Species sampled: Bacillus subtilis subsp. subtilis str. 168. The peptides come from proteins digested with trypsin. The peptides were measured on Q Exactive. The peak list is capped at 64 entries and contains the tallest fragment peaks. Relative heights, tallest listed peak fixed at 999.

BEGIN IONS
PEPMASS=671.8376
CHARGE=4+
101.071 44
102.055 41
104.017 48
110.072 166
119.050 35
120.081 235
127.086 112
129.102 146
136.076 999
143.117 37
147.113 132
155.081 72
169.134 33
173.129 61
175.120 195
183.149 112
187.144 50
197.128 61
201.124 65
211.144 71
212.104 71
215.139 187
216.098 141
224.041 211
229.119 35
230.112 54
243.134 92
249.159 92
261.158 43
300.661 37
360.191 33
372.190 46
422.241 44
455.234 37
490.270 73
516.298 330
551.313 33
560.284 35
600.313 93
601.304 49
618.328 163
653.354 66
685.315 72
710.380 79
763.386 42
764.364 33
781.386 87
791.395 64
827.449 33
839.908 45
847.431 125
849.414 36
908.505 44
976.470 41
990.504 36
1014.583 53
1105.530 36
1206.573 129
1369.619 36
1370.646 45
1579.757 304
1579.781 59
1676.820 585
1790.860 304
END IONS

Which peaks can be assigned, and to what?
175.120 is y1 +R, 516.298 is y4 +PML, 653.354 is y5 +H, 710.380 is y6 +G, 847.431 is y7 +H, 976.470 is y8 +E, 1105.530 is y9 +E, 1206.573 is y10 +T, 1369.619 is y11 +Y, 685.315 is y11(2+), 1579.757 is y13 +PL, 1676.820 is y14 +P, 1790.860 is y16 +GG, 490.270 is b4, 618.328 is b5 +Q, 781.386 is b6 +Y, 372.190 is b3-NH3, 600.313 is b5-H2O, 601.304 is b5-NH3, 763.386 is b6-H2O, 764.364 is b6-NH3, 990.504 is b9-H2O, 101.071 is a1, 127.086 is internal-GP-CO, 155.081 is internal-GP, 183.149 is internal-PL-CO, 187.144 is internal-LT-CO, 197.128 is internal-LT-H2O, 211.144 is internal-PL, 212.104 is internal-GGP, 215.139 is internal-LT, 230.112 is internal-TQ, 261.158 is internal-FL, 102.055 is imm E, 110.072 is imm H, 120.081 is imm F, 136.076 is imm Y

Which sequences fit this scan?
QFLTQYLGGPPLYTEEHGHPMLR
Match confidence: almost certain, 99%

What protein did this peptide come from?
Group 2 truncated hemoglobin YjbI (yjbI, O31607), residues 51 to 73.

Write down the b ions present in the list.
b4, b5 and b6.

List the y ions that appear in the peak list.
y1, y4, y5, y6, y7, y8, y9, y10, y11, y13, y14 and y16.